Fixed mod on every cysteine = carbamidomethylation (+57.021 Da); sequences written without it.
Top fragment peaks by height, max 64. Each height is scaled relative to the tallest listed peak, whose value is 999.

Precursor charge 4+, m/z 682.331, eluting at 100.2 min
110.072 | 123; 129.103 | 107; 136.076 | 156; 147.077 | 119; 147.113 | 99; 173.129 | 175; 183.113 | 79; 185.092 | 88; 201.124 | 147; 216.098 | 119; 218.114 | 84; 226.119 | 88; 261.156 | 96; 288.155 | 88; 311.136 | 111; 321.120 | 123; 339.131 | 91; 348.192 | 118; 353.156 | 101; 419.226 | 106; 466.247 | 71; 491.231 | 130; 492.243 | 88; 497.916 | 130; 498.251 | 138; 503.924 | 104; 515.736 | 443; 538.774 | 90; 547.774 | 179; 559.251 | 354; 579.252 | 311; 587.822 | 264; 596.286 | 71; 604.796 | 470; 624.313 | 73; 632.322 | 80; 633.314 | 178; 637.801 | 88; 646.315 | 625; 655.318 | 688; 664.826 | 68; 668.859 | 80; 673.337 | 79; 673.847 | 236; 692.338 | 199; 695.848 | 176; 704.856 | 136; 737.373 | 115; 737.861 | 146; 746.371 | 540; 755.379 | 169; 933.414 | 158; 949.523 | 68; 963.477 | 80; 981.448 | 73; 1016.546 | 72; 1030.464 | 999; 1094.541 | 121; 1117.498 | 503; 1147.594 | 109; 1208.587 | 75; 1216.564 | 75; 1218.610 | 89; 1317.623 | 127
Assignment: no reliable match
Neutral mass: 2725.295 Da

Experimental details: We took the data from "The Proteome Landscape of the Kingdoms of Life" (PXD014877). Sample details: organism: Gallus gallus; fraction: high-pH fraction 7. The enzyme used for digestion was trypsin. Instrument: Q Exactive, HCD.